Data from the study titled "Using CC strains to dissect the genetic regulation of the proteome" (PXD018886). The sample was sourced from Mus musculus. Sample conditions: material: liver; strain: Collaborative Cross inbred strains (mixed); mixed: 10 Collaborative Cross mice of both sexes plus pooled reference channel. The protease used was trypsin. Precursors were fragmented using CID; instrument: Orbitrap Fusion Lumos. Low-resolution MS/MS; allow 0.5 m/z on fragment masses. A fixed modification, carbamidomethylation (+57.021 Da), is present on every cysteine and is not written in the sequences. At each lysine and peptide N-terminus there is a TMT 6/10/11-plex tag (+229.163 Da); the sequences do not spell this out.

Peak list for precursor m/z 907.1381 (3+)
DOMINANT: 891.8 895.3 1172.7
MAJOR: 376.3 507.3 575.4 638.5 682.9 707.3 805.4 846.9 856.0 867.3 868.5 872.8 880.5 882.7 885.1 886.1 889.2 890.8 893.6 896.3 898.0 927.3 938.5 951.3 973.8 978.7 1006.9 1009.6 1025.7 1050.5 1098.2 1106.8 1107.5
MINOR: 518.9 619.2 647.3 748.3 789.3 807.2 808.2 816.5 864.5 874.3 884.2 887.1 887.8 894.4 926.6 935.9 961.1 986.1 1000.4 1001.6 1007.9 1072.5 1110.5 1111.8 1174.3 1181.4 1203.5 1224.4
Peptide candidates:
* AAHDALVELSGAMNTAACSLMK [0.99]
Calculated monoisotopic mass: 2718.3909 Da | Mass error: +0.6 ppm | Share of listed intensity explained: 50% | Bonds covered: 14 of 21 | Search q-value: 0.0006 | Source protein: Fumarate hydratase, mitochondrial (Fh, P97807) | Measured neutral mass: 2718.392 Da | Order not shown by the fragments: A2-E8, S10-G11
Assigned peaks: y1 = 376.3 | y2 = 507.3 | b8(2+) = 518.9 | b9(2+) = 575.4 | b11-H2O(2+) = 638.5 | b11(2+) = 647.3 | b12(2+) = 682.9 | y4 = 707.3 | b13(2+) = 748.3 | b14(2+) = 805.4 | y21(3+) = 807.2 | b15(2+) = 856.0 | y5 = 867.3 | y5+i = 868.5 | b16(2+) = 891.8 | b17(2+) = 927.3 | y6 = 938.5 | b18(2+) = 1006.9 | y7 = 1009.6 | b19(2+) = 1050.5 | b20-H2O(2+) = 1098.2 | b20(2+) = 1107.5 | y8 = 1110.5 | b21(2+) = 1172.7 | y9 = 1224.4